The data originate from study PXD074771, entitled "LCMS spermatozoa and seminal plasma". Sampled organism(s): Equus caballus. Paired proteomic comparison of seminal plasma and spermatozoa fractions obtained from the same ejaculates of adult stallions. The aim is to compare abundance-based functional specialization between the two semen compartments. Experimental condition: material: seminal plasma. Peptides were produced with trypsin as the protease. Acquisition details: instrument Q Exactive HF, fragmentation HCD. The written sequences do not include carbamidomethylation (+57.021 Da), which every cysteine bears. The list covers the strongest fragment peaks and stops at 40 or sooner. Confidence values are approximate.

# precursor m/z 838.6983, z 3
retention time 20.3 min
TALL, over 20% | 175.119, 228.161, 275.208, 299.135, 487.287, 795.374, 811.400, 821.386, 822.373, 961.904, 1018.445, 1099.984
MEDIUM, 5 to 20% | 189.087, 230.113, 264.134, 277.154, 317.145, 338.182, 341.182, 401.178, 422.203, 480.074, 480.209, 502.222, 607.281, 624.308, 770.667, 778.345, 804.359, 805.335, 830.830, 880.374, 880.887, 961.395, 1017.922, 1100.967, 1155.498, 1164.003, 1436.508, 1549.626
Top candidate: STQYLYVCHYCHEGNDPDKK 0.90
Elemental formula: C108H156N30O36S2
Calculated mass: 2513.0740 Da
Intensity explained: 23%
Cleavages seen: 6 of 19
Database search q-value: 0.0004
Observed mass: 2513.073 Da
Annotated peaks: 189.087 b2, 275.208 y2, 299.135 b3-H2O, 317.145 b3, 341.182 int(PDK), 480.209 b4, 487.287 y4, 961.395 y15++